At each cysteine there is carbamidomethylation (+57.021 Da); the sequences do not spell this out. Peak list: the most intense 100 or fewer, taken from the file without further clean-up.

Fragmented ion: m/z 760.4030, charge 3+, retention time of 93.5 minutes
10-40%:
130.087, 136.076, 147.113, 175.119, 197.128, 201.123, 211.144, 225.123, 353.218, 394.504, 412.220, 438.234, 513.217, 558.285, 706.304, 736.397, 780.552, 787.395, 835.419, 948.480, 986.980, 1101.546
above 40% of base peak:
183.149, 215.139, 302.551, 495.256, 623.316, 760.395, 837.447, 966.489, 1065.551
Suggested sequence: QTTVQATGVASGLVETIQGSGFK
Assignment confidence: 0.99
Modifications: none
Elemental formula: C98H163N27O35
Calculated monoisotopic mass: 2278.1805 Da
Explained intensity: 56%
Cleavages seen: 11 of 22
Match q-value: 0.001
From protein: Uncharacterized protein (KK1_044480, A0A151QW77)
Observed mass: 2278.187 Da
Residues whose order the peaks leave open: Q1-Q5, A6-G8, V9-G12, S20-F22
Peak annotations:
147.113 y_1 +K
438.234 y_4 +SGF
495.256 y_5 +G
623.316 y_6 +Q
736.397 y_7 +I
837.447 y_8 +T
966.489 y_9 +E
1065.551 y_10 +V
558.285 b_5
787.395 b_8 +ATG
1101.546 b_12
130.087 y_1-NH3
948.480 y_9-H2O
412.220 b_4-H2O
197.128 internal-TI-H2O
201.123 internal-TV
215.139 internal-TI

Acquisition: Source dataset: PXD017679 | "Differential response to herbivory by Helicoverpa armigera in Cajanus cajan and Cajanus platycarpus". The material is from Cajanus cajan. Conditions of this sample: material: leaf. The proteins were cleaved with trypsin. Which instrument? Q Exactive HF.